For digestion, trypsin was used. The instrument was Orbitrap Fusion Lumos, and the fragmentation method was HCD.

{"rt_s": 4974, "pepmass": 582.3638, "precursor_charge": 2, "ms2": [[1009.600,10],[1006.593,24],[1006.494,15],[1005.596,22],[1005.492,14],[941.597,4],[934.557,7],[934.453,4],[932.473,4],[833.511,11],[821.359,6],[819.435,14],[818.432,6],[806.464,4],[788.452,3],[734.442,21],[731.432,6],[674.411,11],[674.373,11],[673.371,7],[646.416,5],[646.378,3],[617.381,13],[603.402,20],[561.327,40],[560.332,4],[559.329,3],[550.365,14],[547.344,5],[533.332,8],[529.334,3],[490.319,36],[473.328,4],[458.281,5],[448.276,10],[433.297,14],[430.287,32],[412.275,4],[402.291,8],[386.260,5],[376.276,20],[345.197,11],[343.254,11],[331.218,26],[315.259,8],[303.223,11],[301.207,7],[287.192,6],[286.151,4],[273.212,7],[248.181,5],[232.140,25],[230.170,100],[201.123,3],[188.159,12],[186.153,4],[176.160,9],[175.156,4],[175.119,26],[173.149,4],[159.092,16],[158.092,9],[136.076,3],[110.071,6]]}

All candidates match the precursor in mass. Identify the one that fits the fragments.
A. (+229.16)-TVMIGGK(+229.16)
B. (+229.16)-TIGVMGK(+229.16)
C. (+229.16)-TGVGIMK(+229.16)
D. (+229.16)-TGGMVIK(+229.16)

(+229.16)-TVMIGGK(+229.16), listed as A.

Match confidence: 99%
Matched peaks:
| m/z | ion |
|---|---|
| 376.28 | y1 |
| 433.30 | y2 |
| 490.32 | y3 |
| 603.40 | y4 |
| 734.44 | y5 |
| 833.51 | y6 |
| 331.22 | b1 |
| 430.29 | b2 |
| 561.33 | b3 |
| 674.41 | b4 |
| 731.43 | b5 |
| 788.45 | b6 |
| 412.28 | b2-H2O |
| 303.22 | a1 |
| 402.29 | a2 |
| 533.33 | a3 |
| 646.42 | a4 |
| 230.17 | intact tag |